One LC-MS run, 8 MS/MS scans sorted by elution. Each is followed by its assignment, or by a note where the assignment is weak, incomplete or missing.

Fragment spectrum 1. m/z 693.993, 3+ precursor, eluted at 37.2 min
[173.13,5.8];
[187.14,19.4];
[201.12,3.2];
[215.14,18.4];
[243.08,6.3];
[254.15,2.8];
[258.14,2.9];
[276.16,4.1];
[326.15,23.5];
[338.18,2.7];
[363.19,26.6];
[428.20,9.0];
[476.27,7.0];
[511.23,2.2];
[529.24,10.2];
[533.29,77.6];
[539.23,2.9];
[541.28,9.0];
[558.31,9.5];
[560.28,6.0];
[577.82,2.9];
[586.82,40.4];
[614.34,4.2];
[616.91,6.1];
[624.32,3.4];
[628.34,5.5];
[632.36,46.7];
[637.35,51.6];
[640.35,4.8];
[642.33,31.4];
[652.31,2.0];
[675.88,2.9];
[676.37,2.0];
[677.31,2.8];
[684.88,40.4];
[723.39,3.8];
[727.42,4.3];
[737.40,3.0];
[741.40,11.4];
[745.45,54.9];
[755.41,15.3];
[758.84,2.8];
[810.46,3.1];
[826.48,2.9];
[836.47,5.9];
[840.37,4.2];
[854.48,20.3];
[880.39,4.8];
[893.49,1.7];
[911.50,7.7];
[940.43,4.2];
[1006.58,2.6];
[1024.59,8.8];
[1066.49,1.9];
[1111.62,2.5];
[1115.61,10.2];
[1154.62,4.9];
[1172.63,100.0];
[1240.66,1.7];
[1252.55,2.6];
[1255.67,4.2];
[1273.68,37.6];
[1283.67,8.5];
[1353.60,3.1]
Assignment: SISLYYTGEK[+58.0055]GQNQDYR
Probability: 0.40
Observed mass: 2078.957 Da
Peak annotations:
- 173.13: a(2)
- 201.12: b(2)
- 338.18: y(2)
- 677.31: y(11)^2
- 758.84: y(12)^2
- 840.37: y(13)^2
- 880.39: y(7)
- 940.43: y(15)^2
- 1066.49: y(8)
- 1252.55: y(10)
- 1353.60: y(11)

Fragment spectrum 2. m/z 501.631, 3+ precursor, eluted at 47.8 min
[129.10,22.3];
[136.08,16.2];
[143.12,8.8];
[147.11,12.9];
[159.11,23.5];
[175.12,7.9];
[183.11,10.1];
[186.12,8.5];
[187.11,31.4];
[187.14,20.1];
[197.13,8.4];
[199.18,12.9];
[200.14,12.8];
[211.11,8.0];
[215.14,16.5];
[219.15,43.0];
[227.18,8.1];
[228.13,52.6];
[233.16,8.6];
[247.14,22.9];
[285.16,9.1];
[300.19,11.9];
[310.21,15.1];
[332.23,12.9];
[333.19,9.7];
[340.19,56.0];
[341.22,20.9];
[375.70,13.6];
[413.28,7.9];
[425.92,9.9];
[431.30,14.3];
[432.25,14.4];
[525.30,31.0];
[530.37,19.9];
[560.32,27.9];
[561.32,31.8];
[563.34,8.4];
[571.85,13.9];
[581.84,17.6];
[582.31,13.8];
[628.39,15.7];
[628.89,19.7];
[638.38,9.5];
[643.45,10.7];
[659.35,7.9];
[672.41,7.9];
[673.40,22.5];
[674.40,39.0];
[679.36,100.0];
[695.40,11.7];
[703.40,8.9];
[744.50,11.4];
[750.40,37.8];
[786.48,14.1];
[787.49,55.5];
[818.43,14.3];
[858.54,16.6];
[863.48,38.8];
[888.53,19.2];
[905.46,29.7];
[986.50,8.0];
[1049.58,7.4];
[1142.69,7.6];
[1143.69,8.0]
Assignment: LNILK[+58.0055]LAPGGHVGR
Probability: 0.75
Observed mass: 1501.871 Da
Peak annotations:
- 175.12: y(1)
- 200.14: a(2)
- 211.11: b(2)-NH3
- 228.13: b(2)
- 340.19: y(7)^2
- 341.22: b(3)
- 375.70: y(8)^2
- 413.28: int(ILK[+58.0055])
- 425.92: y(12)^3
- 581.84: y(11)^2
- 582.31: y(6)
- 638.38: y(12)^2
- 679.36: y(7)
- 695.40: y(13)^2
- 750.40: y(8)
- 863.48: y(9)
- 1049.58: y(10)

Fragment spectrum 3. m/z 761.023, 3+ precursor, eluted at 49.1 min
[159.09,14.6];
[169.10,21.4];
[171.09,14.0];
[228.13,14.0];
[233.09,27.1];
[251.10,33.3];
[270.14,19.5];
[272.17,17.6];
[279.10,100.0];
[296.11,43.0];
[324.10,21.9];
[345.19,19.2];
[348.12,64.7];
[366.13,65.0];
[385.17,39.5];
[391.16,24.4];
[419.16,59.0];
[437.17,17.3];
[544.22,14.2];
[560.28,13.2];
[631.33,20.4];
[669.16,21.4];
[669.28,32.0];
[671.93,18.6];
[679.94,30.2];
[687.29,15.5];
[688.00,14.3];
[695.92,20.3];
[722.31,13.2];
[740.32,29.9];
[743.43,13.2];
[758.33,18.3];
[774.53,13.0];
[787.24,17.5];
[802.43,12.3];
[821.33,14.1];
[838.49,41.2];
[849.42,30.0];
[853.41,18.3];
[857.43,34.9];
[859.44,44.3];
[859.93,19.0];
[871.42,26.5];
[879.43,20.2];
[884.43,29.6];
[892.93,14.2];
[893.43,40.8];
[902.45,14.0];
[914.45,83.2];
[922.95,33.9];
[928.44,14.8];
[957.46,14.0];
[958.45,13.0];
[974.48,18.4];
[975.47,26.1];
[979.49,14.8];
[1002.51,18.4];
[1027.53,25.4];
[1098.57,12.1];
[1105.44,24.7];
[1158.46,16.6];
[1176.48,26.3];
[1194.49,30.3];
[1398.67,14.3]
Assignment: C[+57.0215]YLFGGLAN[+0.9840]DSEDPKNNIPR
Probability: 0.35
Observed mass: 2280.047 Da
Peak annotations:
- 272.17: y(2)
- 296.11: a(2)
- 324.10: b(2)
- 838.49: y(7)
- 849.42: y(16)^2
- 922.95: y(17)^2
- 979.49: y(18)^2

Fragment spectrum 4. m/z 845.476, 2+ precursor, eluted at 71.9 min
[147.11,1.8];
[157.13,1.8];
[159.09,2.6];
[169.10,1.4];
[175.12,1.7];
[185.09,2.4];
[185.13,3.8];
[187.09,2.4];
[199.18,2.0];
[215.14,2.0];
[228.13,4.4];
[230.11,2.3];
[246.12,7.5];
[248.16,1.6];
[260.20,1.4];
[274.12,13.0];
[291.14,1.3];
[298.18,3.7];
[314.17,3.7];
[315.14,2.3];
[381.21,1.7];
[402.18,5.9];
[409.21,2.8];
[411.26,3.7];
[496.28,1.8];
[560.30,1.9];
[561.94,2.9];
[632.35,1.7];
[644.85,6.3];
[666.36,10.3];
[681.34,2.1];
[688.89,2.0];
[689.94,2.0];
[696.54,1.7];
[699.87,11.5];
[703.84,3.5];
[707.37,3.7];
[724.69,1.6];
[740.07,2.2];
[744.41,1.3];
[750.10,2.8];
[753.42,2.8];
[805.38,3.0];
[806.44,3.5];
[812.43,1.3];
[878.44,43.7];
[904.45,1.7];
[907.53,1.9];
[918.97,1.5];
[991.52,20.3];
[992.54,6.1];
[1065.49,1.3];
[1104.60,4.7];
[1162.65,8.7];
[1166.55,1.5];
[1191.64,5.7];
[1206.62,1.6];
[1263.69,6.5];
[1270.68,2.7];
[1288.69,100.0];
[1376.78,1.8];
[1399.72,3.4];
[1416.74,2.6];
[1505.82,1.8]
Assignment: ALELTGLK[+58.0055]VFGNEIK
Probability: 0.40
Observed mass: 1688.937 Da
Peak annotations:
- 147.11: y(1)
- 157.13: a(2)
- 185.13: b(2)
- 260.20: y(2)
- 314.17: b(3)
- 560.30: y(5)
- 632.35: y(11)^2
- 688.89: y(12)^2
- 707.37: y(6)
- 744.41: y(13)-H2O^2
- 753.42: y(13)^2
- 806.44: y(7)
- 992.54: y(8)
- 1162.65: y(10)
- 1263.69: y(11)
- 1376.78: y(12)
- 1505.82: y(13)

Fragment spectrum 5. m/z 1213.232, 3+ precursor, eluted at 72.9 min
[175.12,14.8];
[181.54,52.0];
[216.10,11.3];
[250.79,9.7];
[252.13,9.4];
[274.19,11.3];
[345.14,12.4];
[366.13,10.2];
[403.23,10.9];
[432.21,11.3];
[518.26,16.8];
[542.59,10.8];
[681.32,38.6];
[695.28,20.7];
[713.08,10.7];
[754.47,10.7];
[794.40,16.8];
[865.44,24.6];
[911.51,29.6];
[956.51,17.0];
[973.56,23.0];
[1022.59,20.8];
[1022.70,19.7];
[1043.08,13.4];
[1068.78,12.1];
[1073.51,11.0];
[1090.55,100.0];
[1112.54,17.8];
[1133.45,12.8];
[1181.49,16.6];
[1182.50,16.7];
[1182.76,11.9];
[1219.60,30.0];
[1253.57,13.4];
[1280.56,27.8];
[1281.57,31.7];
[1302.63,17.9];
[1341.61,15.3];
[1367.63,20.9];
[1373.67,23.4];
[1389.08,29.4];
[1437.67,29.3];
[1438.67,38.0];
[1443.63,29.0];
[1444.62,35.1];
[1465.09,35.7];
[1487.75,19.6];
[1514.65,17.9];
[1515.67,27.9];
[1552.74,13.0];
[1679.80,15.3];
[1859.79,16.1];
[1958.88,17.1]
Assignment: FFLYGDHDGEVYATGGEVQIAM[+15.9949]EPQALYDEVR isolated at M+2
Probability: 0.85
Elemental formula: C163H235N39O54S
Observed mass: 3636.674 Da (M+2 peak)
Residues the ladder does not order: F1-E10, T14-I20, A21-M22, P24-Q25
Peak annotations:
- 175.12: y(1)
- 216.10: int(TGG)
- 274.19: y(2)
- 345.14: int(TGGE)
- 403.23: y(3)
- 518.26: y(4)
- 681.32: y(5)
- 794.40: y(6)
- 865.44: y(7)
- 1073.51: y(9)-NH3
- 1090.55: y(9)
- 1181.49: b(10)
- 1182.50: b(10) 13C
- 1219.60: y(10)
- 1280.56: b(11)
- 1281.57: b(11) 13C
- 1302.63: y(11)-CH4SO
- 1373.67: y(12)-CH4SO
- 1437.67: y(12)
- 1438.67: y(26)-NH3^2
- 1443.63: b(12)
- 1514.65: b(13)

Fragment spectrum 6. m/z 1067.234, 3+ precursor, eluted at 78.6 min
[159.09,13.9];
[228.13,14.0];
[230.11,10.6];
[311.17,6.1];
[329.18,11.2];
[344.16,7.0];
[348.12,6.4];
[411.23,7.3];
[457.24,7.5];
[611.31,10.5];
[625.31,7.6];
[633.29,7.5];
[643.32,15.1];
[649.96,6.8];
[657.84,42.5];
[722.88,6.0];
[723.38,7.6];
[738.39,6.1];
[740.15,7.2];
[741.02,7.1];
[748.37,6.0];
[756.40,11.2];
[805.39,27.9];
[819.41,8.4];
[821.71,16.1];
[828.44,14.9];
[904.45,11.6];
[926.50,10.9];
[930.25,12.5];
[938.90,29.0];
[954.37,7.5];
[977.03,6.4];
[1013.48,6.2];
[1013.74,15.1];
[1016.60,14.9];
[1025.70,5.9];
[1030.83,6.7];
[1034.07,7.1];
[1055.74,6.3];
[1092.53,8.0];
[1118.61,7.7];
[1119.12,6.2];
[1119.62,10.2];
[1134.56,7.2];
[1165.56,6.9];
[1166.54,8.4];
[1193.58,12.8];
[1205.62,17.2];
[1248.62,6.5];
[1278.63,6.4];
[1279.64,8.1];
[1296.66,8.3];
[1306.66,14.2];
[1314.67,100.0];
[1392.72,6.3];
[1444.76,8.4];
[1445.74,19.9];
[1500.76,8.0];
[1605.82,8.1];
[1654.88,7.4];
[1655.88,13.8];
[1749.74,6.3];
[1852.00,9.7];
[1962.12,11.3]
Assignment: LSGAM[+15.9949]SSNSLGIITPVPIPVHVLSFSADSSAK isolated at M+1
Probability: 0.55
Observed mass: 3198.680 Da (M+1 peak)
Peak annotations:
- 311.17: b(4)-H2O
- 329.18: b(4)
- 722.88: y(14)^2
- 723.38: y(14)^2 13C
- 1134.56: b(12)
- 1248.62: y(12)
- 1444.76: y(14)
- 1445.74: b(15)
- 1654.88: y(16)
- 1655.88: y(16) 13C
- 1852.00: b(19)

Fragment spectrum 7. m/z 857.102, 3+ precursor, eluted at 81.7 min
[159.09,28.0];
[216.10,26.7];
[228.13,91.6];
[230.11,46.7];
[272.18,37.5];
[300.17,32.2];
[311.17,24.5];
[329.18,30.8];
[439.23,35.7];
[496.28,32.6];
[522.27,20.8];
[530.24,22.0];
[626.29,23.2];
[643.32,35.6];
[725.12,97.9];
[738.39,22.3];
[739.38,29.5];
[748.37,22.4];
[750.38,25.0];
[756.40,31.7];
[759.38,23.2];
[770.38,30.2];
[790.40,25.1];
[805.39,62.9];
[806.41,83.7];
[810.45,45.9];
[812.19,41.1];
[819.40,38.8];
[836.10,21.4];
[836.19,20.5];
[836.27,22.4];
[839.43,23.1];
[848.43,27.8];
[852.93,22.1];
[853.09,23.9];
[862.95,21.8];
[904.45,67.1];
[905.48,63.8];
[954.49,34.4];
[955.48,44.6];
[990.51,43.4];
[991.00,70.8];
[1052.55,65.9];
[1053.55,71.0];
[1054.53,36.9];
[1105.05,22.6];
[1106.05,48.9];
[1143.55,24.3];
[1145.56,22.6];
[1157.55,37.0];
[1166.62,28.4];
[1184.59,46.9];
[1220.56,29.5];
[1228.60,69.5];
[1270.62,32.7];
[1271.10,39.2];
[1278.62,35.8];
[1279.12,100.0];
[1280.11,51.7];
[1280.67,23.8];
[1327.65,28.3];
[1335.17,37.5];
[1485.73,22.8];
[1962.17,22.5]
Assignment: QKVEGTEPTTAFN[+0.9840]LFVGNLNFNK
Probability: 0.30
Other possibilities: Q[+0.9840]KVEGTEPTTAFNLFVGNLNFNK [0.10]
Observed mass: 2568.284 Da
Peak annotations for the first candidate:
- 522.27: y(4)
- 750.38: b(14)-H2O^2
- 759.38: b(14)^2
- 806.41: y(7)
- 905.48: y(8)
- 1052.55: y(9)
- 1280.67: y(11)

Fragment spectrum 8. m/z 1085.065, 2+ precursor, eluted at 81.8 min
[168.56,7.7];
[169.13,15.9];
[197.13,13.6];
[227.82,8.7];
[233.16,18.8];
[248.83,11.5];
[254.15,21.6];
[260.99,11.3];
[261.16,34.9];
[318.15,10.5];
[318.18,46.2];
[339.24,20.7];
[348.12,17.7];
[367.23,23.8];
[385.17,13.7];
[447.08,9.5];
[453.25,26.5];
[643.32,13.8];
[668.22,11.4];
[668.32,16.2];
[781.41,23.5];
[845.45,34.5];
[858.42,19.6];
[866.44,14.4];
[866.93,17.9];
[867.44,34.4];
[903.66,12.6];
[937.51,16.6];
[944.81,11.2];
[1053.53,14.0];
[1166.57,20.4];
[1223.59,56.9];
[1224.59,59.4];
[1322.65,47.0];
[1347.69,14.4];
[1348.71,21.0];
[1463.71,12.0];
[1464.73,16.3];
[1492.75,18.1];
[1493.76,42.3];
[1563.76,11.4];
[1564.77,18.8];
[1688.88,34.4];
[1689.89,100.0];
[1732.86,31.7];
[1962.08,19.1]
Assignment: IFGYPVGIVGNN[+0.9840]GVLFSESAK
Probability: 0.90
Other possibilities: IFGYPVGIVGN[+0.9840]NGVLFSESAK [0.10]
Elemental formula: C101H153N23O30
Observed mass: 2168.115 Da
Residues the ladder does not order: I1-F2, P5-V6, G7-I8, N11-N12, G13-V14, F16-K21
Peak annotations for the first candidate:
- 233.16: a(2)
- 254.15: int(PVG)
- 261.16: b(2)
- 318.15: int(GYP)
- 318.18: b(3)
- 367.23: int(PVGI)
- 668.32: y(6)
- 781.41: y(7)
- 937.51: y(9)
- 1166.57: y(11)
- 1223.59: y(12)
- 1224.59: y(12) 13C
- 1322.65: y(13)
- 1492.75: y(15)
- 1688.88: y(17)

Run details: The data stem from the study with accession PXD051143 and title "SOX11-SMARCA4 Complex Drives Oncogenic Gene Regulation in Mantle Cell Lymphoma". Material from Homo sapiens was analysed. The enzyme used for digestion was trypsin. Setup: Orbitrap Fusion Lumos, HCD.